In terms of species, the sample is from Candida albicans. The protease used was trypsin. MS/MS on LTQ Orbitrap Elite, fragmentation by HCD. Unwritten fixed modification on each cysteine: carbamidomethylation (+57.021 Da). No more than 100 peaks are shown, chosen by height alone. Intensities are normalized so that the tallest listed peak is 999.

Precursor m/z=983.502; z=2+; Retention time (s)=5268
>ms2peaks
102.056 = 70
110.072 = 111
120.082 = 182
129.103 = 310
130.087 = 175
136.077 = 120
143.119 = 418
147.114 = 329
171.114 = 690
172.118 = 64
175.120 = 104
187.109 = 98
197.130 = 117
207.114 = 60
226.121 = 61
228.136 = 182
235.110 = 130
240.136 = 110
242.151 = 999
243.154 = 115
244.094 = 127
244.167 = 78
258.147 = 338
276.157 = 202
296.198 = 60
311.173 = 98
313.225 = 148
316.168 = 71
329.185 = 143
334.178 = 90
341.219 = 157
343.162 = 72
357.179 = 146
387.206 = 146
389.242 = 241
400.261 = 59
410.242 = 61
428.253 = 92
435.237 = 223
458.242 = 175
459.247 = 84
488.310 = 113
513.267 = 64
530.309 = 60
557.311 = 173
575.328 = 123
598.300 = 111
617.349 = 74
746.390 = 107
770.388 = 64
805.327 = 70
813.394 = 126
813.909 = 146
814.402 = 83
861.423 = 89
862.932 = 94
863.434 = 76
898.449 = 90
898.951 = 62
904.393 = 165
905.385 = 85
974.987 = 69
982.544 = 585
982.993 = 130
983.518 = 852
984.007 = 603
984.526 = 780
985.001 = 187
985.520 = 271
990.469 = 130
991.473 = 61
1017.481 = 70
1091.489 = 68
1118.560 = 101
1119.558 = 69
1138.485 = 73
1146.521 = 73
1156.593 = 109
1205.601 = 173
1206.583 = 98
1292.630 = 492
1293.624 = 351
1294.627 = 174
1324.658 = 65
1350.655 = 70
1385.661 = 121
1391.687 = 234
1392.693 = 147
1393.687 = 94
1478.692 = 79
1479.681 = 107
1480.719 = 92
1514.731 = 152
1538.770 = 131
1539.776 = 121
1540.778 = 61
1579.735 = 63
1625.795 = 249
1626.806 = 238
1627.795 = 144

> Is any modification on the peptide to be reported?
No modifications to list.

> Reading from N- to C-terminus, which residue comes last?
Lysine, written K.

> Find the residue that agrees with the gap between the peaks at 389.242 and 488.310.
The gap amounts to 99.068; the matching residue is valine (V) at residue mass 99.068.

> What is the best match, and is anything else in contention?
1) GLAVSFVSSKEDEEVLEK [good, 90%]

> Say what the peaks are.
imm(E) 102.056, imm(F) 120.082, y1-H2O+ 129.103, y1-NH3+ 130.087, a2+ 143.119, y1+ 147.114, b2+ 171.114, b2+ M+1 172.118, int. VS 187.109, int. SF-CO 207.114, int. SF 235.110, b3+ 242.151, b3+ M+1 243.154, y2-H2O+ 258.147, y2+ 276.157, a4+ 313.225, int. VSF-H2O 316.168, int. VSF 334.178, b4+ 341.219, y3+ 389.242, b5-H2O+ 410.242, b5+ 428.253, y4+ 488.310, b6-H2O+ 557.311, b6+ 575.328, y5+ 617.349, y6+ 746.390, y14++ 813.394, y7+ 861.423, y15++ 862.932, y15++ M+1 863.434, y16++ 898.449, y16++ M+1 898.951, parent-NH3++ 974.987, y8+ 990.469, y8+ M+1 991.473, y9+ 1118.560, y9+ M+1 1119.558, y10+ 1205.601, y11+ 1292.630, y11+ M+1 1293.624, y11+ M+2 1294.627, y12+ 1391.687, y12+ M+1 1392.693, y12+ M+2 1393.687, b14+ 1478.692, y13+ 1538.770, y13+ M+1 1539.776, y13+ M+2 1540.778, y14+ 1625.795, y14+ M+1 1626.806